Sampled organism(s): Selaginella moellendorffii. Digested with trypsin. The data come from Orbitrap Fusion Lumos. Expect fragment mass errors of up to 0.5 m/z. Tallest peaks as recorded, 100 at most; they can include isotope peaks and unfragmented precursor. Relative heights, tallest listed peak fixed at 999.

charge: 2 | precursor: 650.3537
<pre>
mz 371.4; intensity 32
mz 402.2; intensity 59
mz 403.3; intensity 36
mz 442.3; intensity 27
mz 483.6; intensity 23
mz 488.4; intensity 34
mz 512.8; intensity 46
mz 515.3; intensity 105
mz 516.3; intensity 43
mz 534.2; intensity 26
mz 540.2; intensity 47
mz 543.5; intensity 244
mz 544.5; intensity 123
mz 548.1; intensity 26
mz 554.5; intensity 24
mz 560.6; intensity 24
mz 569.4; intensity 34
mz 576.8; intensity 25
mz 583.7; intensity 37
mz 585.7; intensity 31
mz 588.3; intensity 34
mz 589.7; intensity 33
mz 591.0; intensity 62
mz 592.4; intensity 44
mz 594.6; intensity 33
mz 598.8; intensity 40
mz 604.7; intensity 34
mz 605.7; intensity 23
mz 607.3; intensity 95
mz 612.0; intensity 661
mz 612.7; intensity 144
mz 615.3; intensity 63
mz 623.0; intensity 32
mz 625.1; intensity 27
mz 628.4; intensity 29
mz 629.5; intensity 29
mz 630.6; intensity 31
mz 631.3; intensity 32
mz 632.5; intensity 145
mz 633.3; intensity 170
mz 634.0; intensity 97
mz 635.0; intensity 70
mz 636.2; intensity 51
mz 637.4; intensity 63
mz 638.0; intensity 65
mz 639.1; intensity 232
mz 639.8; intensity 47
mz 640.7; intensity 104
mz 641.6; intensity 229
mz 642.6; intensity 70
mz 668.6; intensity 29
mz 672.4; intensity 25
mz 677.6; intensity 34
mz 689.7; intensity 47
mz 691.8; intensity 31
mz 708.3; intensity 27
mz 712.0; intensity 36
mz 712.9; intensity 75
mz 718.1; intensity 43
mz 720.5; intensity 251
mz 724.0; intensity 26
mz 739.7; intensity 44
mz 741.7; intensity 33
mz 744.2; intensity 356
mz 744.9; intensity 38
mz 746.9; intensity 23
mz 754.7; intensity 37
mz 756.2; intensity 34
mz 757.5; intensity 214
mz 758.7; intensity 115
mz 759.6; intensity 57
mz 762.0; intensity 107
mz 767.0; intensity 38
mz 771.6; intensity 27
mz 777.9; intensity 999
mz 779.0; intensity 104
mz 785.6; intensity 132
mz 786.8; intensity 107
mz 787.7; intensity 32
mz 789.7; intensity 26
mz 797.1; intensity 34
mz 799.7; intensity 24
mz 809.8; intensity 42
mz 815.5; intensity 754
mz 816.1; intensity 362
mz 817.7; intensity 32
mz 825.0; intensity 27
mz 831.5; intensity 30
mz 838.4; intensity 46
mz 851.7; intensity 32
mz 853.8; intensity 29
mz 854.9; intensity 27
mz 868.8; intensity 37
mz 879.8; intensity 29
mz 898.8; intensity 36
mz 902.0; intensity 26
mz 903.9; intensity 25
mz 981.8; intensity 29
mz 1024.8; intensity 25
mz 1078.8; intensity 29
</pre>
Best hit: (ac)-MDLLEIPSIAR
Reliability: 70%
Could also be: something else 30%
Annotated peaks: {"543.5": "y5", "785.6": "y7", "402.2": "b3", "515.3": "b4", "757.5": "b6", "641.6": "precursor-H2O^2", "516.3": "b4+i", "758.7": "b6+i"}